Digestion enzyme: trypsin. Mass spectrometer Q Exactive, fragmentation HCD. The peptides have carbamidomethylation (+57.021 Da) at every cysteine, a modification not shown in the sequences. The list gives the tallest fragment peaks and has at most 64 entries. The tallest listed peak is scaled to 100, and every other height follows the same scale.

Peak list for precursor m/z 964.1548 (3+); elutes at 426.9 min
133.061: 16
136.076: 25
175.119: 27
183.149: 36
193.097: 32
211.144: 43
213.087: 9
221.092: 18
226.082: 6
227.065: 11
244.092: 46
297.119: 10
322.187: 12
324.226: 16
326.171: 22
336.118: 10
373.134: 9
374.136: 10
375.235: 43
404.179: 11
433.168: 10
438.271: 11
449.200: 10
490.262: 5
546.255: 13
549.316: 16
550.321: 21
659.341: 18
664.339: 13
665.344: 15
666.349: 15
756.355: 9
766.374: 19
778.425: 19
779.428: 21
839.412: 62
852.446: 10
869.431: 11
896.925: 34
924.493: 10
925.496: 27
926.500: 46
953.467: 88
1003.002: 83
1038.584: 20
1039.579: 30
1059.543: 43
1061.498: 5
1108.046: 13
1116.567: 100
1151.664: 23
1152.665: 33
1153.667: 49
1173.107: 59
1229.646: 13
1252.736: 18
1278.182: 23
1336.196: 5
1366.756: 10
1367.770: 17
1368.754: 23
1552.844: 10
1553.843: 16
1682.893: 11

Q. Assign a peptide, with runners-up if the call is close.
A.
* GYDPLLNLVLDNAVENLRDFEDLSR (99%)

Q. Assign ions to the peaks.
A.
mz,ion
1116.567,y19^2+
953.467,y16^2+
1003.002,y17^2+
839.412,y14^2+
1173.107,y20^2+
244.092,int(EN)
211.144,int(PL)
1059.543,y18^2+
375.235,y3
183.149,int(PL-CO)
896.925,y15^2+
193.097,a2
175.119,y1
136.076,Y immonium
1278.182,y22^2+
326.171,int(DPL)
766.374,y6
221.092,b2
659.341,b6
324.226,int(PLL)
546.255,b5
1229.646,y21^2+
1108.046,y19-NH3^2+
438.271,int(PLLN)
336.118,b3
433.168,b4
756.355,b7-NH3
213.087,int(DP)
226.082,int(EN-H2O)
490.262,y4

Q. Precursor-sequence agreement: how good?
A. Against the calculated m/z of 964.1576, the error is -2.9 ppm.

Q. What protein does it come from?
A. Sm domain-containing protein (TRIADDRAFT_55150, B3RU44, Trichoplax adhaerens), residues 40 to 64.

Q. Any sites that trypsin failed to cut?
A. The number of missed sites is 1: after R18.

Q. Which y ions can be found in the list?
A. y1, y3, y4, y6, y14, y15, y16, y17, y18, y19, y20, y21 and y22.